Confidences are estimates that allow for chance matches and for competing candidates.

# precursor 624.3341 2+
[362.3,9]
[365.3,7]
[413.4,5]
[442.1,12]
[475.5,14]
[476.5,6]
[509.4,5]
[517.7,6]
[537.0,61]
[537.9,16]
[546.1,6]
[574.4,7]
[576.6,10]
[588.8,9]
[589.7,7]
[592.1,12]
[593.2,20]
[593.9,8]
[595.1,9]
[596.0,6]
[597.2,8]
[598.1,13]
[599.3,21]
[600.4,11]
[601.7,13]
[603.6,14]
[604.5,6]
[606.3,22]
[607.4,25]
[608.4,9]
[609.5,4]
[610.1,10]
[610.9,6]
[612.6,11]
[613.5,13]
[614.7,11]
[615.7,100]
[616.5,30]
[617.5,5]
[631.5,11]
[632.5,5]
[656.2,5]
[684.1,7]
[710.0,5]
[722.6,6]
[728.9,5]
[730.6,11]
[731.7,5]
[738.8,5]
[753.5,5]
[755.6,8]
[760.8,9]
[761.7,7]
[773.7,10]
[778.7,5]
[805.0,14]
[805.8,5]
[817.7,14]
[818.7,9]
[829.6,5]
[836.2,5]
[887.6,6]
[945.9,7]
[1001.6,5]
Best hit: ASGSGASVGVLNTK
Reliability: almost certain, 99%
Could also be: none
Monoisotopic mass: 1246.6517 Da | Mass error: +1.5 ppm | Cleavages seen: 7 of 13 | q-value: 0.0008 | Measured neutral mass: 1246.654 Da | Residues the ladder does not order: A1-S4, G5-A6, N12-K14
Matched peaks: 362.3 y3 | 475.5 y4 | 574.4 y5 | 631.5 y6 | 730.6 y7 | 817.7 y8 | 945.9 y10 | 613.5 y6-H2O | 413.4 b6-H2O | 755.6 b10-H2O | 615.7 precursor-H2O++ | 632.5 y6 isotope | 731.7 y7 isotope | 818.7 y8 isotope

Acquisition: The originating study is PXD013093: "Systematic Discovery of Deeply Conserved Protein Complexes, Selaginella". The sample material stems from Selaginella moellendorffii. Recorded for this sample: run type: fraction series; material: green tissue; extract: native protein extract, size exclusion chromatography; fraction: SEC fraction 04. Enzymatic digestion was performed using trypsin. Spectra from Orbitrap Fusion Lumos. The fragment scans are low resolution (about ±0.5 m/z).